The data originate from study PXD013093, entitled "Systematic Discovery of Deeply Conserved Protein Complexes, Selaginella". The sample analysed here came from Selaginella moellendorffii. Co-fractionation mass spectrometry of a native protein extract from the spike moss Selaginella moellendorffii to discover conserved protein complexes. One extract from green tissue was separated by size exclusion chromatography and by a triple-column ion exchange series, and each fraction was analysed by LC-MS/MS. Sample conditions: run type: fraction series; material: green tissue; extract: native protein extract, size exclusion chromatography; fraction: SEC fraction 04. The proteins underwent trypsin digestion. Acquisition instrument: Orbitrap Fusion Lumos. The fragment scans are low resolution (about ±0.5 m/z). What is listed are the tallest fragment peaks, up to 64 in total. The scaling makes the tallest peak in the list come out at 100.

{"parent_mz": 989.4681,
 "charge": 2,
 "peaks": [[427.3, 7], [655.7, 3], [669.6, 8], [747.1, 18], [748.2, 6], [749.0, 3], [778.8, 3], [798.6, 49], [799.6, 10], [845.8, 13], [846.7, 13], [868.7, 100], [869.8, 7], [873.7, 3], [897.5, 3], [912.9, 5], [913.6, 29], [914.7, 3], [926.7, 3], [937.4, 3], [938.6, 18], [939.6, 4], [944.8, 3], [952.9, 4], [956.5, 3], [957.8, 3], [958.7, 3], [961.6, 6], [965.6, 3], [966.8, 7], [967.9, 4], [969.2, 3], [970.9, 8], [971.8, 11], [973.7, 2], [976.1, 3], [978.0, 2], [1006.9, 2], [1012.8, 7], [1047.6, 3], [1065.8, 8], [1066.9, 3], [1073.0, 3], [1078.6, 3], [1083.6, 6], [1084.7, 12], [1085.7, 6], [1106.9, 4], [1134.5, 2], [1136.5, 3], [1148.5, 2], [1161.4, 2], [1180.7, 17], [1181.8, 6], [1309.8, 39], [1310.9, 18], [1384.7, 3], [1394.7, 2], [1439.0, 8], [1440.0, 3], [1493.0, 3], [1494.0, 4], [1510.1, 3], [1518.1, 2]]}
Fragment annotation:
* 798.6 = y8
* 913.6 = y9
* 1012.8 = y10
* 1083.6 = y11
* 1309.8 = y13
* 655.7 = y13++
* 1439.0 = y14
* 1510.1 = y15
* 868.7 = y17++
* 669.6 = b6
* 966.8 = b9
* 1180.7 = b11
* 1493.0 = y15-NH3
* 1047.6 = b10-H2O
* 938.6 = a9
* 799.6 = y8 M+1
* 914.7 = y9 M+1
* 967.9 = b9 M+1
* 1181.8 = b11 M+1
* 1310.9 = y13 M+1
* 1440.0 = y14 M+1
First choice: EIPEAEPEAVDPPAAGEEK
Assignment confidence: 0.90
PTMs: none
Theoretical neutral mass: 1976.9215 Da
Precursor error: +0.1 ppm
Matched intensity: 63%
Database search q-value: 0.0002
Neutral mass: 1976.922 Da
Residues whose order the peaks leave open: E1-I2, P3-E4, P7-E8, P12-K19